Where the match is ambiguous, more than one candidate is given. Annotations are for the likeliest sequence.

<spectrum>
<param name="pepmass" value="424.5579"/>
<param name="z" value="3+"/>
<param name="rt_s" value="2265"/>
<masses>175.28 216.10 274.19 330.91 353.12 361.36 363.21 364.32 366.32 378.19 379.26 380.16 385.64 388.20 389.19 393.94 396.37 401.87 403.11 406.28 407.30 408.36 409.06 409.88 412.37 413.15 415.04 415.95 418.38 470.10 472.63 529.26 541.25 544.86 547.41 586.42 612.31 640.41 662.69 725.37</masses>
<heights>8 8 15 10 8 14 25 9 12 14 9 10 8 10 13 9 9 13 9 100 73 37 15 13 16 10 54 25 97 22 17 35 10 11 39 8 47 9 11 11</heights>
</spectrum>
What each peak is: {"175.28": "y_1+ +R", "361.36": "y_3+ +AD", "418.38": "y_4+ +G", "547.41": "y_5+ +E", "274.19": "y_5++", "330.91": "y_6++ +L", "366.32": "y_7++ +A", "401.87": "y_8++ +A", "541.25": "b_6+", "612.31": "b_7+ +A", "725.37": "b_8+ +L", "363.21": "b_8++"}
Likeliest peptide: LDAAVAALEGADR - confident, 99%
Elemental formula: C53H90N16O20
Monoisotopic mass: 1270.6517 Da
Mass error: +0.1 ppm
Cleavages seen: 7 of 12
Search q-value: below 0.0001
Observed mass: 1270.652 Da

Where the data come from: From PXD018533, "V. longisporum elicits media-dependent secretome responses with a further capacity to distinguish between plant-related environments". Source species: Verticillium longisporum. Recorded for this sample: strain: Vl43; material: culture supernatant (exoproteome); medium: simulated xylem medium; time: 4 days in test medium after 4 days pre-culture. Protein cleavage by trypsin. The peptide ions were fragmented by CID; the mass spectrometer was LTQ Orbitrap Velos. Low-resolution MS/MS; allow 0.5 m/z on fragment masses.